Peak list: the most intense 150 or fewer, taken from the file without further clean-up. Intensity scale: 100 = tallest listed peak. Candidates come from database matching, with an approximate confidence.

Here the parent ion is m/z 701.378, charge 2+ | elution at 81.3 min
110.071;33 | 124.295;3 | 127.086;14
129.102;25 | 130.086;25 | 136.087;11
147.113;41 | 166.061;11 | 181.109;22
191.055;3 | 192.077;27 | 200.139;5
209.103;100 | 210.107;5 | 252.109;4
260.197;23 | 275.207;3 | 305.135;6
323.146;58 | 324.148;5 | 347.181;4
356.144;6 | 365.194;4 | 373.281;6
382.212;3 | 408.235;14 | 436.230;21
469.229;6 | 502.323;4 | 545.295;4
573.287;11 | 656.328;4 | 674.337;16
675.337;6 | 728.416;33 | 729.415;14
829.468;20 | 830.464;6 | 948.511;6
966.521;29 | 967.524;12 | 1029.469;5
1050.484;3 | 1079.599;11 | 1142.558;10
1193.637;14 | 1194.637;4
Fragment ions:
imm(H) 110.071
y1-H2O 129.102
y1-NH3 130.086
y1 147.113
a2 181.109
b2 209.103
b2+i 210.107
internal HN 252.109
y2 260.197
b3-H2O 305.135
b3 323.146
b3+i 324.148
internal PEE 356.144
internal HNI 365.194
y3 373.281
a4 408.235
b4 436.230
internal PEEL 469.229
y4 502.323
a5 545.295
b5 573.287
b6-H2O 656.328
b6 674.337
b6+i 675.337
y6 728.416
y6+i 729.415
y7 829.468
y7+i 830.464
y8-H2O 948.511
y8 966.521
y8+i 967.524
b9 1029.469
y9 1079.599
b10 1142.558
Possible peptides:
1. AHNIHTPEELLK - confident, 99%
Modifications: none
Formula: C62H100N18O19
Theoretical neutral mass: 1400.7412 Da
Explained intensity: 85%
Cleavages seen: 9 of 11
From protein: Elongation factor Ts (tsf, A0ABD4B6P7)
Precursor neutral mass: 1400.741 Da
Stretches of unproven order: A1-H2, P7-E8

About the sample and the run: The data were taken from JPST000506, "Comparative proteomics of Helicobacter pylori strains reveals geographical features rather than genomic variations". Experimental condition: organism: Helicobacter pylori. Digest: trypsin.